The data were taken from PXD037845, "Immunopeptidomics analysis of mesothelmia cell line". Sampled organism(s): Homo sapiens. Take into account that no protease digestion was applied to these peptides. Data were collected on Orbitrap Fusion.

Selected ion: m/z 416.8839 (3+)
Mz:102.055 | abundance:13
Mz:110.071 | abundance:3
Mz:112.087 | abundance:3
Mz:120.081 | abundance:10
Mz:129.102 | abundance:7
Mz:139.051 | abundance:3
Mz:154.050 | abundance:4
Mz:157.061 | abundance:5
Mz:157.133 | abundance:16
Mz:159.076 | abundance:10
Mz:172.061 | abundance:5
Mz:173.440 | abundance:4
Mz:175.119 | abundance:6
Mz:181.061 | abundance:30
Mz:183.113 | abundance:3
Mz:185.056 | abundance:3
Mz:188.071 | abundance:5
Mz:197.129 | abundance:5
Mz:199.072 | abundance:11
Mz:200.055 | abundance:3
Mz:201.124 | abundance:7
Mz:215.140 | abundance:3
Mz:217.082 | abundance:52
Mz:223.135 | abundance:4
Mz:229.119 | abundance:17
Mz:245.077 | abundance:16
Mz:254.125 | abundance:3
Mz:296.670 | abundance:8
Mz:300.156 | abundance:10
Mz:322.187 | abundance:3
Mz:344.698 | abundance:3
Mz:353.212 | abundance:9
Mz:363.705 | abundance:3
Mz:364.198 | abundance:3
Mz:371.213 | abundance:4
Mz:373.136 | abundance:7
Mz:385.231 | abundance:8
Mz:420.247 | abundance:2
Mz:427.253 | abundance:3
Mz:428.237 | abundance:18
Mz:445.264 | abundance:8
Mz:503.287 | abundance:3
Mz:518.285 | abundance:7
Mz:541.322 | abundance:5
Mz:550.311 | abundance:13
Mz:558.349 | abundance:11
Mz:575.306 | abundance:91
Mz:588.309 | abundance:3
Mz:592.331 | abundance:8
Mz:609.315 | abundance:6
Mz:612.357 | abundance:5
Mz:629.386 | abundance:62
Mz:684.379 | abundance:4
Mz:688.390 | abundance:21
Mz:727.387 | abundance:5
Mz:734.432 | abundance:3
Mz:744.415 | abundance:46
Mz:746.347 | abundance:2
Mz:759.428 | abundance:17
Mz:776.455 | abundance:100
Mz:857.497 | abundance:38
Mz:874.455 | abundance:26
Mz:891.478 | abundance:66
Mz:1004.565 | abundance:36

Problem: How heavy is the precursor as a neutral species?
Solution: It comes to 1247.630 Da, via (m/z − 1.00728) × 3.

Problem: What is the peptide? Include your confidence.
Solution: DEIDAIGGRRF - 99%

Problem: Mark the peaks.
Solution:
322.187 → y2
592.331 → y5
296.670 → y5(2+)
353.212 → y6(2+)
776.455 → y7
891.478 → y8
1004.565 → y9
245.077 → b2
518.285 → y4-17
575.306 → y5-17
688.390 → y6-17
344.698 → y6-17(2+)
759.428 → y7-17
874.455 → y8-17
217.082 → a2
201.124 → int(ID-28)
229.119 → int(ID)
300.156 → int(IDA)
427.253 → int(GGRR)
102.055 → imm(E)
112.087 → imm(R-17)
120.081 → imm(F)

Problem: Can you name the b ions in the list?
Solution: b2.

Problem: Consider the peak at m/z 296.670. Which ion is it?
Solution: At m/z 296.670: y5(2+), corresponding to the last 5 residues (GGRRF), charge 2+.